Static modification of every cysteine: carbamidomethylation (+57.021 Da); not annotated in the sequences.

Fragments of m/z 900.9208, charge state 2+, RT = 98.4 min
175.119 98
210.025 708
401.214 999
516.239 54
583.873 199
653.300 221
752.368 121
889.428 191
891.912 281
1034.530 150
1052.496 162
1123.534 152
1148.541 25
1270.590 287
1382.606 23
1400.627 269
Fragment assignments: {"175.119": "y1+", "401.214": "y3+", "516.239": "y4+", "653.300": "y5+", "752.368": "y6+", "889.428": "y7+", "1052.496": "y8+", "1123.534": "y9+", "1270.590": "y10+", "1148.541": "b11+", "1400.627": "b13+", "1382.606": "b13-H2O+", "891.912": "prec-H2O++"}
Proposed sequence: ESGASVFAYHVHDPER
Posterior probability: 90%
Other candidates: TDGASVFAYHVHDPER [5%]
The evidence is split between these peptides.
Modifications: none | Monoisotopic mass: 1799.8227 Da | Share of listed intensity explained: 73% | Cleavages seen: 9 of 15 | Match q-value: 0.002 | Protein: Glucose-1-phosphate thymidylyltransferase (rfbA, Q88LZ3) | Taxon: Pseudomonas putida | Residues the ladder does not order: E1-V6, P14-E15

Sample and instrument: Sample origin: Pseudomonas putida KT2440. The sample: strain: PaW85 (KT2440 isogenic); material: whole cells; genotype: wild type; medium: M9 glucose + casamino acids; time: mid-log phase. Digest: trypsin. Acquisition instrument: LTQ Orbitrap XL.